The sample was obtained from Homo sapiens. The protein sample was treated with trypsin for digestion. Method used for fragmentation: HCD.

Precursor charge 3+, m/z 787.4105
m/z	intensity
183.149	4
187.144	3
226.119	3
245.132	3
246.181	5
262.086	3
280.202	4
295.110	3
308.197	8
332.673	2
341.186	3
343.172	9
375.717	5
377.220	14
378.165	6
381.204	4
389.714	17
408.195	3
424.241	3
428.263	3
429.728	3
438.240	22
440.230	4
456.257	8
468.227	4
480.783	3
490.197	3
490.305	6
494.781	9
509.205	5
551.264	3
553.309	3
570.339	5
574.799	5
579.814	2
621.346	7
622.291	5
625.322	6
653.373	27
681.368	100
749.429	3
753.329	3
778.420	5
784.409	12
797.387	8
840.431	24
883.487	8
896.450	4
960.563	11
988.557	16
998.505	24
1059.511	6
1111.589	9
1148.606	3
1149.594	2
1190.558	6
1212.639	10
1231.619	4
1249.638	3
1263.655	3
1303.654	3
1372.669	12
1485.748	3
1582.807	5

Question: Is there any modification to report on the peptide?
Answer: Yes, the peptide has carbamidomethylation on C10.

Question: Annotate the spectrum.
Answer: y2 at 246.18; y3 at 377.22; y4 at 490.31; y5 at 621.35; y6 at 784.41; y8 at 998.51; y9 at 1111.59; y10 at 1212.64; y11 at 1372.67; y12 at 1485.75; y13 at 1582.81; y14++ at 840.43; b3 at 343.17; b4 at 456.26; b5 at 553.31; b6 at 681.37; b6++ at 341.19; b7 at 778.42; b7++ at 389.71; b8++ at 438.24; b9 at 988.56; b9++ at 494.78; b10++ at 574.80; b11 at 1249.64; b11++ at 625.32; b6-NH3++ at 332.67; b7-NH3++ at 381.20; b8-NH3++ at 429.73; b11-H2O at 1231.62; a4 at 428.26; a6 at 653.37; a9 at 960.56; internal PQ at 226.12; internal MI at 245.13; internal C[Carbamidomethyl]T at 262.09; internal YM at 295.11; internal PPI at 308.20; internal DVY at 378.17; internal YMI at 408.20; internal PPIC[Carbamidomethyl] at 468.23; internal C[Carbamidomethyl]TID at 490.20; internal DVYM at 509.21

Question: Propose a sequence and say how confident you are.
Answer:
* GERLPQPPIC[Carbamidomethyl]TIDVYMIMVK (prob. 0.99)

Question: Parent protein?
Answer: Epidermal growth factor receptor (EGFR, P00533), residues 930 to 949 (shared; other genes: 1).

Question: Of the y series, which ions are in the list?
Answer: y2, y3, y4, y5, y6, y8, y9, y10, y11, y12, y13 and y14.

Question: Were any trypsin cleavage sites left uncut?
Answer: The peptide has 1, after R3.

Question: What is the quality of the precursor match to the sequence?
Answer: Referenced to the computed m/z of 787.4107, the error is -0.2 ppm.